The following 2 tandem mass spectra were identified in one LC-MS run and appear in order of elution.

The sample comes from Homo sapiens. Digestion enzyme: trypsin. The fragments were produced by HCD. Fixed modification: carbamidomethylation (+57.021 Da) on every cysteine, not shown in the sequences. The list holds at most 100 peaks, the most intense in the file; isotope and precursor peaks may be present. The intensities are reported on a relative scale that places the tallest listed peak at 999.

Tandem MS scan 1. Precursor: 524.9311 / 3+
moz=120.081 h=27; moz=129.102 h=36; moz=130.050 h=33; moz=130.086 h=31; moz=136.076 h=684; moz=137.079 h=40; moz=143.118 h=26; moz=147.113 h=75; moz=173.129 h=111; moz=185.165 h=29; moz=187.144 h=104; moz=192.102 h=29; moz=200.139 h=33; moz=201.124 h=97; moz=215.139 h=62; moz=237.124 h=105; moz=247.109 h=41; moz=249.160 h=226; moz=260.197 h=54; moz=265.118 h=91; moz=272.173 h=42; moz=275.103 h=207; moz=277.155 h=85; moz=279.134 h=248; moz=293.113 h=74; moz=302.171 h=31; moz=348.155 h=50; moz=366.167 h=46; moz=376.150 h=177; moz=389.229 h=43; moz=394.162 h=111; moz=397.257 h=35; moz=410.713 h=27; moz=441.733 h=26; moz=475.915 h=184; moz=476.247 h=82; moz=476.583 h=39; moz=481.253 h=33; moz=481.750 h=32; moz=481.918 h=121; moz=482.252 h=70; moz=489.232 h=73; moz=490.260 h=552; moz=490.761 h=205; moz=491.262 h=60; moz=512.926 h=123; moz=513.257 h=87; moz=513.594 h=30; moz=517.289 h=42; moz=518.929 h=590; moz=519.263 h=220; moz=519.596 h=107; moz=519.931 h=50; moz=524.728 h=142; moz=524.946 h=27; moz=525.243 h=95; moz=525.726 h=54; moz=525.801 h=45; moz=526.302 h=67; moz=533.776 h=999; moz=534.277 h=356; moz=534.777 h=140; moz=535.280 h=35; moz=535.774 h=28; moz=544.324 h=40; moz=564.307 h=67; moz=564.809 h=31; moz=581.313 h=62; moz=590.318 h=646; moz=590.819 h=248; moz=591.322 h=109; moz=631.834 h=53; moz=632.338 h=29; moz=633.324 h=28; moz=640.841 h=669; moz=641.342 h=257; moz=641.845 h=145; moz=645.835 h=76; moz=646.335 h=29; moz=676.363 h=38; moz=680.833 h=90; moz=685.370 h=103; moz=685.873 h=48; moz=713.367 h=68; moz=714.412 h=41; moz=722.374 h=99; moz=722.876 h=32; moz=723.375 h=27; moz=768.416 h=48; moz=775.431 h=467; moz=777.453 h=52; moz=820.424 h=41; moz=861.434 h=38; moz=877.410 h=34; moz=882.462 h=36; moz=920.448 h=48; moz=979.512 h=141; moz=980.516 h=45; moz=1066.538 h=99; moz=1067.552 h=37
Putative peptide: [+42.0106]-SYTISPNSHFHIK (99%)
Modified residues: acetylation on the N-terminus
Calculated monoisotopic mass: 1571.7732 Da
Annotation:
- y9++, 533.776
- immonium Y, 136.076
- y11++, 640.841
- y10++, 590.318
- parent-H2O+++, 518.929
- y8++, 490.260
- y9++ isotope, 534.277
- y11++ isotope, 641.342
- y10++ isotope, 590.819
- parent-H2O+++ isotope, 519.263
- b2-H2O, 275.103
- y8++ isotope, 490.761
- b3-H2O, 376.150
- y11++ 2nd isotope, 641.845
- y8, 979.512
- y9++ 2nd isotope, 534.777
- y12+++, 481.918
- int(IS-CO), 173.129
- b3, 394.162
- y10++ 2nd isotope, 591.322
- parent-H2O+++ 2nd isotope, 519.596
- int(TI-CO), 187.144
- y12++, 722.374
- y9, 1066.538
- int(IS), 201.124
- a2, 265.118
- y1, 147.113
- b2, 293.113
- b4-H2O, 489.232
- y12+++ isotope, 482.252
- y12-H2O++, 713.367
- int(TI), 215.139
- y10-H2O++, 581.313
- y8++ 2nd isotope, 491.262
- y2, 260.197
- y11-H2O++, 631.834
- parent-H2O+++ 3rd isotope, 519.931
- y6, 768.416
- a3, 366.167
- y8 isotope, 980.516
- immonium Y isotope, 137.079
- y4, 544.324
- y1-H2O, 129.102
- y7, 882.462
- y3, 397.257
- int(HFHI), 535.280
- y8-H2O++, 481.253
- b1, 130.050
- y12++ isotope, 722.876
- int(TIS), 302.171
- y1-NH3, 130.086
- y11-H2O++ isotope, 632.338
- y12++ 2nd isotope, 723.375
- immonium F, 120.081
- y7++, 441.733

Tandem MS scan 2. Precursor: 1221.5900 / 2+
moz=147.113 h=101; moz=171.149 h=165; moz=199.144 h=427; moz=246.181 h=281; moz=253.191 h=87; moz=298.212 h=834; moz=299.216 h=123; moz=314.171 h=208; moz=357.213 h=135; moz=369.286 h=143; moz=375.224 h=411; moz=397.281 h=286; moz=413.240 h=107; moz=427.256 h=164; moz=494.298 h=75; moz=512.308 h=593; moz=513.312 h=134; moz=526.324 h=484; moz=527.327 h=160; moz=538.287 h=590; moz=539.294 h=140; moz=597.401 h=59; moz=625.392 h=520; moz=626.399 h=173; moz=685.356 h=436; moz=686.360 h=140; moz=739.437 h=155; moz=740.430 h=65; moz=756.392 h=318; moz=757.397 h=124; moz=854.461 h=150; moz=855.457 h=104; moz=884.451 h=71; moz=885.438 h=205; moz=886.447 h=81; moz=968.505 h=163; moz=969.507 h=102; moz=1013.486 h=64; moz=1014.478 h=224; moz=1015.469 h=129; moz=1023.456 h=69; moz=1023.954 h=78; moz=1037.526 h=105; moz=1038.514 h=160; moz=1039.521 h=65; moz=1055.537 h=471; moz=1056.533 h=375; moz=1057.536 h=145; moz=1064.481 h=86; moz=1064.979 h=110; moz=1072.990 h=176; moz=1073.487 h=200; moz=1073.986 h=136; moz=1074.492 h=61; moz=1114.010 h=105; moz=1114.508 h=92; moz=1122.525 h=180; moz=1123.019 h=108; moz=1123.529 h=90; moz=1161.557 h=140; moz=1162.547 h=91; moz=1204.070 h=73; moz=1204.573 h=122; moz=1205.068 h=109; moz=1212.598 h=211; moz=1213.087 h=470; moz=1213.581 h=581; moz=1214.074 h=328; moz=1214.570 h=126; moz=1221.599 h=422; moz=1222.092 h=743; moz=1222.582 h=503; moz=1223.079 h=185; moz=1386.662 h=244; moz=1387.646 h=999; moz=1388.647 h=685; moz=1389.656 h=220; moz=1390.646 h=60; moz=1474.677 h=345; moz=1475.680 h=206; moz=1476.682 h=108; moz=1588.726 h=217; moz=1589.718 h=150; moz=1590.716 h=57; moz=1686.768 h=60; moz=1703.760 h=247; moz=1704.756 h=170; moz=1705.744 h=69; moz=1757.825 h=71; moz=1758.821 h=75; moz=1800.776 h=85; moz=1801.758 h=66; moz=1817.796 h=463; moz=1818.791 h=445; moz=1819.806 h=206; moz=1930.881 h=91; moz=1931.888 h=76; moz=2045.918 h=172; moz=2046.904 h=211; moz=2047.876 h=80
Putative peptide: VVVVDINDNSPEFEQ[+0.9840]AFYEVK (99%)
Modified residues: deamidation on Q15
Calculated monoisotopic mass: 2441.1638 Da
Annotation:
- y11, 1387.646
- b3, 298.212
- y11 isotope, 1388.647
- b5, 512.308
- y4, 538.287
- parent-NH3++ isotope, 1213.581
- b6, 625.392
- b10, 1055.537
- parent-NH3++, 1213.087
- y15, 1817.796
- y15 isotope, 1818.791
- y5, 685.356
- b2, 199.144
- y3, 375.224
- b10 isotope, 1056.533
- y12, 1474.677
- parent-NH3++ 2nd isotope, 1214.074
- y6, 756.392
- b4, 397.281
- y2, 246.181
- y14, 1703.760
- y8, 1014.478
- y11 2nd isotope, 1389.656
- y13, 1588.726
- y17 isotope, 2046.904
- parent-H2O++, 1212.598
- int(VVD), 314.171
- y12 isotope, 1475.680
- y15 2nd isotope, 1819.806
- y7, 885.438
- y18++ isotope, 1073.487
- y19++, 1122.525
- y18++, 1072.990
- b6 isotope, 626.399
- y17, 2045.918
- y14 isotope, 1704.756
- a2, 171.149
- int(VVDI), 427.256
- b9, 968.505
- b10-NH3, 1038.514
- b7, 739.437
- b8, 854.461
- y13 isotope, 1589.718
- b10 2nd isotope, 1057.536
- a4, 369.286
- y9, 1161.557
- y5 isotope, 686.360
- y4 isotope, 539.294
- y18++ 2nd isotope, 1073.986
- y3-H2O, 357.213
- b5 isotope, 513.312
- parent-NH3++ 3rd isotope, 1214.570
- y6 isotope, 757.397
- b3 isotope, 299.216
- y18-NH3++ isotope, 1064.979
- y12 2nd isotope, 1476.682
- y19++ isotope, 1123.019
- int(VVVD), 413.240
- y19-NH3++, 1114.010
- b10-H2O, 1037.526
- b9 isotope, 969.507
- y1, 147.113
- y19-NH3++ isotope, 1114.508
- y16, 1930.881
- y19++ 2nd isotope, 1123.529
- y18-NH3++, 1064.481
- y15-NH3, 1800.776
- y7 isotope, 886.447
- y17++ isotope, 1023.954
- y16 isotope, 1931.888
- b5-H2O, 494.298
- b16 isotope, 1758.821
- b16, 1757.825
- y17++, 1023.456
- b10-NH3 isotope, 1039.521
- y18++ 3rd isotope, 1074.492
- b15, 1686.768
- a6, 597.401
- y13 2nd isotope, 1590.716